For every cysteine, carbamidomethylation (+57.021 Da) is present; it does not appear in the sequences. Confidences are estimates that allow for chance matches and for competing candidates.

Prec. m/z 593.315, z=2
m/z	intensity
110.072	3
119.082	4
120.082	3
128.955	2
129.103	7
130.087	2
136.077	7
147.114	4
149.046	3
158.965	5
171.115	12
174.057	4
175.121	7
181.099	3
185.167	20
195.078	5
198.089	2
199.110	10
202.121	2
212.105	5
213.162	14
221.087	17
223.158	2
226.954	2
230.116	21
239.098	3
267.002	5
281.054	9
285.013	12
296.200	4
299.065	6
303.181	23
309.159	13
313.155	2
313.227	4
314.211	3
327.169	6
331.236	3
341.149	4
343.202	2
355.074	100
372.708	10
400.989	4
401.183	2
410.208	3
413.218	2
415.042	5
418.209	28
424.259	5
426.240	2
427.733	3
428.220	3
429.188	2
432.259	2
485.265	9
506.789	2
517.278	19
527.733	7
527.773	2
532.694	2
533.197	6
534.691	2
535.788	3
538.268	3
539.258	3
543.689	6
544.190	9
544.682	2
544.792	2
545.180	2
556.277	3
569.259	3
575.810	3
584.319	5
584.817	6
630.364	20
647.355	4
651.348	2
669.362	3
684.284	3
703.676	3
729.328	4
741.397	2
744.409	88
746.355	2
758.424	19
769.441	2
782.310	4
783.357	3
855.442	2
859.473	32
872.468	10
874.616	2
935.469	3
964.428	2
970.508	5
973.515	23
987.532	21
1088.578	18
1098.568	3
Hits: {"PTAGLAGTGVQ(deam)GR": "25%"}
Precursor neutral mass: 1184.615 Da
Explained peaks: 175.121 y1+, 517.278 y5+, 859.473 y9+, 987.532 y11+, 1088.578 y12+, 544.792 y12++, 199.110 b2+, 327.169 b4+, 669.362 b8+, 970.508 y11-NH3+, 485.265 y11-H2O++, 535.788 y12-H2O++, 181.099 b2-H2O+, 309.159 b4-H2O+, 651.348 b8-H2O+, 171.115 a2+, 584.319 p-H2O++, 212.105 int TAG-H2O, 230.116 int TAG, 343.202 int TAGL, 584.817 p-H2O++ isotope

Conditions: The material is from Homo sapiens. The proteins underwent trypsin digestion. Instrument | Orbitrap Fusion Lumos.